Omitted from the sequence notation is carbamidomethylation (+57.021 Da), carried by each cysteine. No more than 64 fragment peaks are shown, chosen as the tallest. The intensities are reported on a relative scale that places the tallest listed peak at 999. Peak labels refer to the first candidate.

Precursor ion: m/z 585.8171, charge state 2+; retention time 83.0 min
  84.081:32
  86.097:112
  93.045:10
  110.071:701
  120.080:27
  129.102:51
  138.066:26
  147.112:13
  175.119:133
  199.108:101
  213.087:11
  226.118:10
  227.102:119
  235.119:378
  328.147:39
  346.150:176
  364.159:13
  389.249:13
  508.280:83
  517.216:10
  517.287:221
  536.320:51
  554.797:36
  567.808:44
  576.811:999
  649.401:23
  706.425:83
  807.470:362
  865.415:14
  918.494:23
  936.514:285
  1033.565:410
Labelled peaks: 86.097 is imm L/I, 110.071 is imm H, 120.080 is imm F, 175.119 is y1, 199.108 is internal-PE-CO, 227.102 is internal-PE, 235.119 is b2, 328.147 is internal-PET, 346.150 is b3-H2O, 364.159 is b3, 389.249 is y3, 508.280 is y9-H2O++, 517.287 is y9++, 536.320 is y4, 576.811 is prec-H2O++, 649.401 is y5, 706.425 is y6, 807.470 is y7, 865.415 is b8-H2O, 936.514 is y8, 1033.565 is y9
Possible identities:
1. HPETGLFTLR (confidence 99%)
Elemental formula: C53H83N15O15
Precursor error: +0.3 ppm
Matched intensity: 94%
Bond coverage: 8 of 9
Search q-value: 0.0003
Protein's organism: Mus musculus
Neutral mass: 1169.620 Da
Order not shown by the fragments: T8-L9

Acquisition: The study covers Bos taurus and Mus musculus. The study tests whether targeting mitochondrial reactive oxygen species with MitoQuinone alleviates house dust mite induced allergic airway disease in lean (low-fat diet) and obese (high-fat diet) mice. Lung lysates were enriched for cysteine-sulfenylated proteins to profile the airway oxidome across the PBS, HDM and HDM plus MitoQ groups in each diet. Peptides were generated by digestion with trypsin. Measured on Q Exactive Plus.